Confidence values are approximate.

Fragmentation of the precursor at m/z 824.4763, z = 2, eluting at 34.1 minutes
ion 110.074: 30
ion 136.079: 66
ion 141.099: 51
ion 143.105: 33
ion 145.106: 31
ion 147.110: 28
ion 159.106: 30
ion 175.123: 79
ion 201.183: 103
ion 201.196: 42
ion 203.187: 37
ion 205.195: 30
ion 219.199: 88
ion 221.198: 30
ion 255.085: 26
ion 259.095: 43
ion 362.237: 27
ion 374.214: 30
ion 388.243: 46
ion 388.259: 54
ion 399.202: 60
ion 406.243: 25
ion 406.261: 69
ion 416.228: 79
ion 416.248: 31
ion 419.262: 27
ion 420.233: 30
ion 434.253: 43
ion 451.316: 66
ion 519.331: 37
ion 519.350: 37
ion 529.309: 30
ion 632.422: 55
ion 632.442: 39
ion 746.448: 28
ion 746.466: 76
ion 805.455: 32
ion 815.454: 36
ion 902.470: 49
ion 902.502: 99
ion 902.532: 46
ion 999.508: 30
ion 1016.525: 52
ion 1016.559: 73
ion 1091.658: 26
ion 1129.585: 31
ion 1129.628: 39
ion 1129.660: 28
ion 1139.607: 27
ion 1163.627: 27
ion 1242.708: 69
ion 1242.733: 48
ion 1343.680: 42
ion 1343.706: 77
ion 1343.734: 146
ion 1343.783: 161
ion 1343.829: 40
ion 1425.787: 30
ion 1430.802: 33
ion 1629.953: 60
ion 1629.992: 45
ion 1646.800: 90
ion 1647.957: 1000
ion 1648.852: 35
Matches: {"[iTRAQ8plex]-TLLNPLYLPGSR": "near certain, 99%"}
Modified residues: an iTRAQ 8-plex tag on the N-terminus | Chemical formula: C69[13C]7H126N19[15N]O20 | Mass error: -17.1 ppm | Bonds covered: 7 of 11 | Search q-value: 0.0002 | Order taken from the database: L6-Y7, P9-R12
Explained peaks:
| m/z | ion |
|---|---|
| 399.202 | y4-NH3 |
| 406.261 | b1 |
| 416.228 | y4 |
| 519.350 | b2 |
| 529.309 | y5 |
| 632.422 | b3 |
| 746.466 | b4 |
| 805.455 | y7 |
| 902.502 | y8 |
| 999.508 | y9-NH3 |
| 1016.559 | y9 |
| 1129.628 | y10 |
| 1242.733 | y11 |

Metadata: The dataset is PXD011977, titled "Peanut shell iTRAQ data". The sample originates from Arachis hypogaea. Conditions of this sample: run type: fraction series; material: shell; extract: high-pH reversed-phase peptide fraction; itraq channels: mixed treatment conditions. The digestion used trypsin. Spectra were acquired on TripleTOF 5600.